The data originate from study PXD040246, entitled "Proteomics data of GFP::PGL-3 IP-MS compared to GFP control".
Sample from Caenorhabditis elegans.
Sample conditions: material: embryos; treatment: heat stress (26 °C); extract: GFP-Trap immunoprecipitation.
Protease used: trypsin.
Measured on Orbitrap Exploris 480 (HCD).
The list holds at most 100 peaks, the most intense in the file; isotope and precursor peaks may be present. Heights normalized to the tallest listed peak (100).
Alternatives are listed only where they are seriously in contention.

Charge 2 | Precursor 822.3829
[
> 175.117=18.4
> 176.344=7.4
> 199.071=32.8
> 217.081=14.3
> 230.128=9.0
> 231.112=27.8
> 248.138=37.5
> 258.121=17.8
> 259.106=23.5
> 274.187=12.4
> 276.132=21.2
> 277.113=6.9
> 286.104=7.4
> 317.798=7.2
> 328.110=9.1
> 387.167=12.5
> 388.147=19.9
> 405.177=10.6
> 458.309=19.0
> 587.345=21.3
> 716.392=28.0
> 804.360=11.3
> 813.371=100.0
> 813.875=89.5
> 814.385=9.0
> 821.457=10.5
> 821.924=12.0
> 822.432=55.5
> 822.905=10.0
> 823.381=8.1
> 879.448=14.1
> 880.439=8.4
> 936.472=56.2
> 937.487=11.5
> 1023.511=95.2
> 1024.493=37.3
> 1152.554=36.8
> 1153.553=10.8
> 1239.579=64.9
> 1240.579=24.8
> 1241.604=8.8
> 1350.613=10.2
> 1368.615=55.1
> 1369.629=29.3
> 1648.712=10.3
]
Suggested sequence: QFESESGYEEALVR
Chance of being right: 0.99
Other possibilities: none close
Theoretical neutral mass: 1642.7475 Da; Precursor mass error: +2.3 ppm; Matched intensity: 77%; Bond coverage: 11 of 13; Taxon: Caenorhabditis elegans; Observed mass: 1642.751 Da; Order not shown by the fragments: Q1-F2, A11-L12
Fragment assignments: 175.12 = y1, 199.07 = int ES-H2O, 217.08 = int ES, 248.14 = a2, 258.12 = b2-H2O, 259.11 = b2-NH3, 274.19 = y2, 276.13 = b2, 387.17 = b3-H2O, 388.15 = b3-NH3, 405.18 = b3, 458.31 = y4, 587.35 = y5, 716.39 = y6, 813.37 = precursor-H2O²⁺, 813.88 = precursor-H2O²⁺ 13C, 879.45 = y7, 936.47 = y8, 1023.51 = y9, 1152.55 = y10, 1153.55 = y10 13C, 1239.58 = y11, 1240.58 = y11 13C, 1350.61 = y12-H2O, 1368.62 = y12, 1369.63 = y12 13C